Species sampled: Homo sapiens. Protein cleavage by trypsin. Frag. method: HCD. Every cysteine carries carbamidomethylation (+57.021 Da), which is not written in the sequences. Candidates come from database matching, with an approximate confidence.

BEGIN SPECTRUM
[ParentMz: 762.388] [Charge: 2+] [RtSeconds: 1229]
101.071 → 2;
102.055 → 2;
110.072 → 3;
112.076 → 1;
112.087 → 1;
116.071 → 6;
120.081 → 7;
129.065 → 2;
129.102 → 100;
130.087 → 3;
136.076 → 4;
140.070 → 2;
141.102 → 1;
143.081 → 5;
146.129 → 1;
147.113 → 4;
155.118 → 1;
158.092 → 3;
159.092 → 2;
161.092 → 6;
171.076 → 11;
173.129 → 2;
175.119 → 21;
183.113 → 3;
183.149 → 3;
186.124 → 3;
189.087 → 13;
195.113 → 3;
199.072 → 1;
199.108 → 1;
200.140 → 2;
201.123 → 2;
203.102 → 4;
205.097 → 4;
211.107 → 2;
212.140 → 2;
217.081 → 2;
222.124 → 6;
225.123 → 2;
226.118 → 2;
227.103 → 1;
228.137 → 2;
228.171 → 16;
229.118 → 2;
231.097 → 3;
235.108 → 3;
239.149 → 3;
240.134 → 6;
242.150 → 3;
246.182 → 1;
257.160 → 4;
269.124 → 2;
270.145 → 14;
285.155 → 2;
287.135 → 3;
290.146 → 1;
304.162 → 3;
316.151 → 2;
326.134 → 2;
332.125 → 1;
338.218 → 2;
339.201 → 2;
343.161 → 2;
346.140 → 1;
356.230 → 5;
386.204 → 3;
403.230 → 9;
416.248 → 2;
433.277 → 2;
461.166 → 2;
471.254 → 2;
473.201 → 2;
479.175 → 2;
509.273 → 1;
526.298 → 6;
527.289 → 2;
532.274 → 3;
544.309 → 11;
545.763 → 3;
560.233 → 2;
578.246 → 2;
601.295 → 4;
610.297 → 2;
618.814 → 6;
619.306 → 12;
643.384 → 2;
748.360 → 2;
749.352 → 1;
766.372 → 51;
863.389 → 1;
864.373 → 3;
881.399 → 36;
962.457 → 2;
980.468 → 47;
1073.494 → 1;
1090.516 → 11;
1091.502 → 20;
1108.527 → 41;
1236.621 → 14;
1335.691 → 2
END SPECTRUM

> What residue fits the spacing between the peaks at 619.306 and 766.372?
A residue mass of 147.068, that of phenylalanine (F), matches the observed gap of 147.066.

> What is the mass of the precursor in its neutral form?
Mass (neutral) 1522.761 Da, computed as (m/z − 1.00728) × 2.

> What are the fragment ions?
y6: 766.372
y8: 980.468
y9: 1108.527
y7: 881.399
y1: 175.119
y9-NH3: 1091.502
internal-VK: 228.171
y10: 1236.621
b3-H2O: 270.145
b2: 189.087
y5: 619.306
y9-H2O: 1090.516
b2-H2O: 171.076
b5: 544.309
y3: 403.230
Imm-F: 120.081
y10^2+: 618.814
b5-H2O: 526.298
a2: 161.092
internal-VKQ: 356.230
internal-KQ: 257.160
y5-H2O: 601.295
y7-NH3: 864.373
y2: 304.162
y4: 532.274
y2-NH3: 287.135
internal-FS: 235.108
y9-H2O^2+: 545.763
internal-TV-H2O: 183.113
y1-NH3: 158.092
y3-NH3: 386.204
y6-H2O: 748.360
Imm-Q: 101.071
b6: 643.384
Imm-E: 102.055
internal-SE: 217.081
y8-H2O: 962.457
internal-TV: 201.123
y11: 1335.691
internal-EV: 229.118
internal-DFSE: 479.175
internal-TV-CO: 173.129
b4: 416.248
internal-KQVD: 471.254
internal-QVD: 343.161
y10-NH3^2+: 610.297
internal-EV-H2O: 211.107
internal-SEV: 316.151
y6-NH3: 749.352
Imm-R-NH3: 112.087
y7-H2O: 863.389
internal-SE-H2O: 199.072

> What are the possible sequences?
STVKQVDFSEVER
Probability: 0.99

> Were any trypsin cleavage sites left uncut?
1 in total, after K4.